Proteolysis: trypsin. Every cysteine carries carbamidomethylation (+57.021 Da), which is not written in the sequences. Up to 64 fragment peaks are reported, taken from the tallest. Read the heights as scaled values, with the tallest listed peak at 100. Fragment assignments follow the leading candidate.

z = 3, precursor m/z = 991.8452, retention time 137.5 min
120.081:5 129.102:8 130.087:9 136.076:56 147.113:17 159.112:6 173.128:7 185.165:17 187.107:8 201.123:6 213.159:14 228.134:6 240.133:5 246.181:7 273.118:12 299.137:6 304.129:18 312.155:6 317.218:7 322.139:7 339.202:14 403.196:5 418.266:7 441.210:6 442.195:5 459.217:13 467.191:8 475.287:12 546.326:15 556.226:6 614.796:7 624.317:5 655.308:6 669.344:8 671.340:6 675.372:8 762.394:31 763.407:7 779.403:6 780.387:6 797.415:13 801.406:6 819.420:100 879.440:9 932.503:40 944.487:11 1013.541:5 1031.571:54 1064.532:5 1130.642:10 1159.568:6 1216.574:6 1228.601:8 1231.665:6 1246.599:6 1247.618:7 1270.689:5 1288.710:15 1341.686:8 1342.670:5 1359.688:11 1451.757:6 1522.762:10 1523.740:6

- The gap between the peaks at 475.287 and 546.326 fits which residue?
  The interval measures 71.039 and matches alanine (A), residue mass 71.037.

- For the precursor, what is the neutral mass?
  2972.514 Da, calculated as (m/z − 1.00728) × 3.

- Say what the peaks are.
  imm(F) 120.081
y1-H2O+ 129.102
y1-NH3+ 130.087
imm(Y) 136.076
y1+ 147.113
y3++ 159.112
int. VL-CO 185.165
b2+ 187.107
y4-NH3++ 201.123
int. VL 213.159
y2+ 246.181
int. TGN 273.118
int. YGT-H2O 304.129
y3+ 317.218
int. YGT 322.139
int. PLQ 339.202
y4+ 418.266
b5-H2O+ 441.210
b5-NH3+ 442.195
b5+ 459.217
y5+ 475.287
y6+ 546.326
y7+ 675.372
y8+ 762.394
b8-H2O+ 779.403
b8-NH3+ 780.387
b8+ 797.415
y9-H2O+ 801.406
y9+ 819.420
y10+ 932.503
b9+ 944.487
y11+ 1031.571
y12+ 1130.642
b11+ 1159.568
b12-H2O+ 1228.601
b12+ 1246.599
y14-H2O+ 1270.689
y14+ 1288.710
b13-H2O+ 1341.686
b13-NH3+ 1342.670
b13+ 1359.688
b14+ 1522.762

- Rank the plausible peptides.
  1) SVTGNPLQFSQSLYYGTVVLGSEAGTAVK (prob. 99%)

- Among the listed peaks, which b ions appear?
  b2, b5, b8, b9, b11, b12, b13 and b14.

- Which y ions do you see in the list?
  y1, y2, y3, y4, y5, y6, y7, y8, y9, y10, y11, y12 and y14.